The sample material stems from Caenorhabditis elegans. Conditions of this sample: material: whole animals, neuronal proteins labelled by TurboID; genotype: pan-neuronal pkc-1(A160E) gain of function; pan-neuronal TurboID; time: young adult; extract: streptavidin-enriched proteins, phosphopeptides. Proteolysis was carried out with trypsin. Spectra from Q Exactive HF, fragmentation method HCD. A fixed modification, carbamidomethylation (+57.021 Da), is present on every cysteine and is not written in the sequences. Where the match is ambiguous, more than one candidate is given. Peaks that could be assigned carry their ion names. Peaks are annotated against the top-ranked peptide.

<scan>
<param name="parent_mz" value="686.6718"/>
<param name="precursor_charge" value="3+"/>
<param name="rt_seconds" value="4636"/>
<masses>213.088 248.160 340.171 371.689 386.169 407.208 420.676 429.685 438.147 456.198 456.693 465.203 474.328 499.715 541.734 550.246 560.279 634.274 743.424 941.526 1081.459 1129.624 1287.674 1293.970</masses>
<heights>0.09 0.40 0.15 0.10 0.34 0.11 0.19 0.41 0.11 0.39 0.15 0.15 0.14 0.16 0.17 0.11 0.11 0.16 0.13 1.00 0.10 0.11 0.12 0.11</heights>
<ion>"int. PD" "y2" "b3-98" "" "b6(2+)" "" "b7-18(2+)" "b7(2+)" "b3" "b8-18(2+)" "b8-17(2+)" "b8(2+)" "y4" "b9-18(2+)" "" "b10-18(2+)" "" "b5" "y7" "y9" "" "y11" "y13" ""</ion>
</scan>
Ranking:
  NRS[+79.9663]PVHSASTPTGPDLLTK	high
PTMs: phosphorylation on S3; Formula: C84H141N26O32P; Monoisotopic mass: 2056.9943 Da; Protein match: Rab GTPase-activating protein tbc-11 (tbc-11, H2KZZ6); Residues: 842-860; Taxon: Caenorhabditis elegans; Order not shown by the fragments: N1-S3, P4-V5, S9-T10, P11-T12, G13-D15, T18-K19